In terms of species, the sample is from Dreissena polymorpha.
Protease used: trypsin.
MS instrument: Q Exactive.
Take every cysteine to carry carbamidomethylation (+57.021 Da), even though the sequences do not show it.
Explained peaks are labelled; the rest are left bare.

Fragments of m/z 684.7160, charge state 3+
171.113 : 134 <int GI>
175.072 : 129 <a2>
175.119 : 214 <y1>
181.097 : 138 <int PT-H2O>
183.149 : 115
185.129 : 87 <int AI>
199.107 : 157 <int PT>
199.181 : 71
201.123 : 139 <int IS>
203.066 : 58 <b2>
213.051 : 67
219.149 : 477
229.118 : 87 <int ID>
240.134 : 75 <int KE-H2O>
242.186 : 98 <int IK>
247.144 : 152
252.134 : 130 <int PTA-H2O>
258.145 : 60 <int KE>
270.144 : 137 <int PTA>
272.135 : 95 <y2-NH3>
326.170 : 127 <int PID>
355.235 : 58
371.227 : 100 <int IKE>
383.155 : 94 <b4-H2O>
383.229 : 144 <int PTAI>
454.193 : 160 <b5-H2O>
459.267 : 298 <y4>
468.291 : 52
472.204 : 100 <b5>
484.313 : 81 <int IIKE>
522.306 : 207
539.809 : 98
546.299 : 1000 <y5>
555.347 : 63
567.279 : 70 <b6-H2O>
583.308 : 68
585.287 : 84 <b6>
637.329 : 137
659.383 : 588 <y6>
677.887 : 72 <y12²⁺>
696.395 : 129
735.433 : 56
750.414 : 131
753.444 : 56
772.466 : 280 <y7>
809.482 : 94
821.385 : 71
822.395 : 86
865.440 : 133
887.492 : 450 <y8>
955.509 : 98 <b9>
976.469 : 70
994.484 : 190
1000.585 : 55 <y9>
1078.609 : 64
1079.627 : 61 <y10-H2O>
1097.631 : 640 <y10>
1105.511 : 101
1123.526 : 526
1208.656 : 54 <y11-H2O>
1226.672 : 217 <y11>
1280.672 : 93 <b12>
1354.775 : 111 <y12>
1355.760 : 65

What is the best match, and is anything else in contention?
{"DSPTAIIKEPIDIISGINR": "99%"}